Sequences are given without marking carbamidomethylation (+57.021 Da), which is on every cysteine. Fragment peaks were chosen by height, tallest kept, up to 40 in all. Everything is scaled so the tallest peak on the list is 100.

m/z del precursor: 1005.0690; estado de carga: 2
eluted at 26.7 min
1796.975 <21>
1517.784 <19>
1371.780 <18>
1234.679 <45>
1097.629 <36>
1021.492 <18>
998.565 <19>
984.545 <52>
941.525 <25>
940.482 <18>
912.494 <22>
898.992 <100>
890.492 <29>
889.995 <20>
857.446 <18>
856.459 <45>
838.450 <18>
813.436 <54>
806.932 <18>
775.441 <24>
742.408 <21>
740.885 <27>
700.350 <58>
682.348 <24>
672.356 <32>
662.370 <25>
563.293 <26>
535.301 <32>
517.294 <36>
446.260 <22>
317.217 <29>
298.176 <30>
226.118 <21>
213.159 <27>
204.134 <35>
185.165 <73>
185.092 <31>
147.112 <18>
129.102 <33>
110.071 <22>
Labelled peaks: 110.071 imm(H) | 129.102 y1-H2O | 147.112 y1 | 185.092 int. PS | 185.165 a2 | 204.134 y2 | 213.159 b2 | 226.118 int. PQ | 298.176 int. IPS | 317.217 y3 | 446.260 y4 | 517.294 y5 | 563.293 int. PSLAGH | 742.408 y7 | 775.441 b8 | 898.992 y18^2 | 984.545 y10 | 1097.629 y11 | 1234.679 y12 | 1796.975 y18
Suggested sequence: VIPSLAGHHIKGGPQAELGK (99%)
Share of listed intensity explained: 57%
Backbone bonds with an ion: 10 of 19
Observed mass: 2008.123 Da

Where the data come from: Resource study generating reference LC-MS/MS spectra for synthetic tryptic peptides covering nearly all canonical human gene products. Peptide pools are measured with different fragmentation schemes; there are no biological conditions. Sample conditions: run type: standard. Precursor fragmentation: HCD. Source: synthetic peptides.